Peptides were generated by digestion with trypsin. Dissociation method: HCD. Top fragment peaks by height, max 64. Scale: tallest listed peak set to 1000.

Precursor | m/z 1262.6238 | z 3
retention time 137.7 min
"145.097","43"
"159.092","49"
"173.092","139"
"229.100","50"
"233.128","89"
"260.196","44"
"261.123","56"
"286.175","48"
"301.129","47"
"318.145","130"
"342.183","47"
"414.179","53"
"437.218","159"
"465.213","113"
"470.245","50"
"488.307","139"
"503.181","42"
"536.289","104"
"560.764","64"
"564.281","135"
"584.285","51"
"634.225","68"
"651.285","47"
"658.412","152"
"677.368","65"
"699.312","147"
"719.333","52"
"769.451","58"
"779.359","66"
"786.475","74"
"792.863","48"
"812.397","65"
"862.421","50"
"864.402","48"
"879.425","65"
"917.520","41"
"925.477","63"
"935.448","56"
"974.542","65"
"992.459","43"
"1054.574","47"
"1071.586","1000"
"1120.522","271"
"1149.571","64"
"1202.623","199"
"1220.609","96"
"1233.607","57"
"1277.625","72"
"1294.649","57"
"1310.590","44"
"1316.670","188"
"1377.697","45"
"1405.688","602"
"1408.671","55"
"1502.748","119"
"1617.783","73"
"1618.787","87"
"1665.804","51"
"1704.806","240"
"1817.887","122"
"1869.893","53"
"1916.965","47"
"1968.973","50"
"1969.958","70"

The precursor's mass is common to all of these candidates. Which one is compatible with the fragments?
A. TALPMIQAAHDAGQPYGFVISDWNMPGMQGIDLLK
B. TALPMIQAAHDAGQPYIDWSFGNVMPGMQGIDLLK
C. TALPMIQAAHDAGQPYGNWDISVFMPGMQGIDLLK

Chosen: A (TALPMIQAAHDAGQPYGFVISDWNMPGMQGIDLLK). b and y ion matches: 25 for A, 17 for B and 17 for C.

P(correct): 0.99
Explained peaks:
- 145.097: a_2+
- 159.092: W immonium
- 173.092: b_2+
- 229.100: int(PM)
- 233.128: int(PY-CO)
- 260.196: y_2+
- 261.123: int(PY)
- 286.175: b_3+
- 301.129: int(WN)
- 318.145: int(PYG)
- 342.183: int(LPM)
- 414.179: int(PGMQ)
- 465.213: int(PYGF)
- 470.245: int(PMIQ)
- 488.307: y_4+
- 536.289: y_10++
- 564.281: int(PYGFV)
- 584.285: int(PGMQGI)
- 658.412: y_6+
- 677.368: int(PYGFVI)
- 769.451: y_7-NH3+
- 786.475: y_7+
- 917.520: y_8+
- 935.448: b_18++
- 974.542: y_9+
- 1071.586: y_10+
- 1149.571: b_11+
- 1202.623: y_11+
- 1220.609: b_12+
- 1277.625: b_13+
- 1316.670: y_12+
- 1377.697: a_14+
- 1405.688: b_14+
- 1502.748: b_15+
- 1617.783: y_14+
- 1618.787: y_14+ iso1
- 1665.804: b_16+
- 1704.806: y_15+
- 1817.887: y_16+
- 1869.893: b_18+
- 1916.965: y_17+
- 1968.973: b_19+